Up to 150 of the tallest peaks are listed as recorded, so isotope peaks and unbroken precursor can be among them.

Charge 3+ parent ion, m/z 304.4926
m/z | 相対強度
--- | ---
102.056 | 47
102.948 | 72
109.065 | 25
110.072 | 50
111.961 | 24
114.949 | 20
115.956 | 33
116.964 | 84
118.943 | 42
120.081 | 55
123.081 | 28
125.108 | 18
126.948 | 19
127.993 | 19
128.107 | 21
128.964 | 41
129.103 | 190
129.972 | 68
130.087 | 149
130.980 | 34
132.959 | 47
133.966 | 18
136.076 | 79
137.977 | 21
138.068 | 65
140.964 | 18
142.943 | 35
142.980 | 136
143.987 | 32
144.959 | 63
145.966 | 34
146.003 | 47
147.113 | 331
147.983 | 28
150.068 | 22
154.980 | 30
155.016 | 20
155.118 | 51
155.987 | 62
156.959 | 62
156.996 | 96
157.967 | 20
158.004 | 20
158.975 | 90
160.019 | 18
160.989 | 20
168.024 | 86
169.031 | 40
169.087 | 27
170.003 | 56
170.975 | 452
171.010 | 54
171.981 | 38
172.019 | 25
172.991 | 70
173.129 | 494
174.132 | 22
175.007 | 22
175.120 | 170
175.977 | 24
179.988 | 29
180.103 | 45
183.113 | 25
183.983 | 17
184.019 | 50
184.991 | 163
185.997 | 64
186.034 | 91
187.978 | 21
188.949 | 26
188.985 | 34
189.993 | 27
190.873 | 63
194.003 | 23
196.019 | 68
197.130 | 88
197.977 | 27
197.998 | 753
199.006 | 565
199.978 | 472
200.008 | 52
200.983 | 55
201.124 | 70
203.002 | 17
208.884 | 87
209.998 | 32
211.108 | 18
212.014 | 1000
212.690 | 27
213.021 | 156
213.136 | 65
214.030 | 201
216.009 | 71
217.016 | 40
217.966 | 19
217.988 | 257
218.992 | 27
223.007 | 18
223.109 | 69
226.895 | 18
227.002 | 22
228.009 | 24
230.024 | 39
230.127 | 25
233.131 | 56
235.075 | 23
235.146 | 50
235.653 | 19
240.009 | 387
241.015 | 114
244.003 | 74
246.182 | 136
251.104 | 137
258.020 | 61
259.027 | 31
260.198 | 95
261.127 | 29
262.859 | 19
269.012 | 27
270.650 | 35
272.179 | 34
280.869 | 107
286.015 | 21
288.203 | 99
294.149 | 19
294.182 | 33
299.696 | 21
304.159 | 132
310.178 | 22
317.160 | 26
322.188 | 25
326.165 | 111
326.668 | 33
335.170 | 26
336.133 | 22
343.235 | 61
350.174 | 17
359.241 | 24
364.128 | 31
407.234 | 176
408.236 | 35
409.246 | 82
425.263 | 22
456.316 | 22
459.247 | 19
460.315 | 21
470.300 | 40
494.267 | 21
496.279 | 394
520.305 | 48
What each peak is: 175.120 y1; 288.203 y2; 425.263 y3; 213.136 y3²⁺; 270.650 y4²⁺; 335.170 y5²⁺; 326.165 y5-H2O²⁺; 102.056 a1; 110.072 H immonium; 326.668 y5-H2O²⁺ iso1
Rank 1: ELEDHIR 0.90
Modified residues: none | Mass error: +5.6 ppm | Matched intensity: 5% | Bond coverage: 5 of 6 | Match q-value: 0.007 | From protein: Apolipoprotein L2 (APOL2, Q9BQE5) | Measured neutral mass: 910.456 Da

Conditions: Derived from Homo sapiens. The sample: strain: U-2 OS; material: cells. Digestion: trypsin. The peptide ions were fragmented by HCD; the mass spectrometer was Q Exactive HF.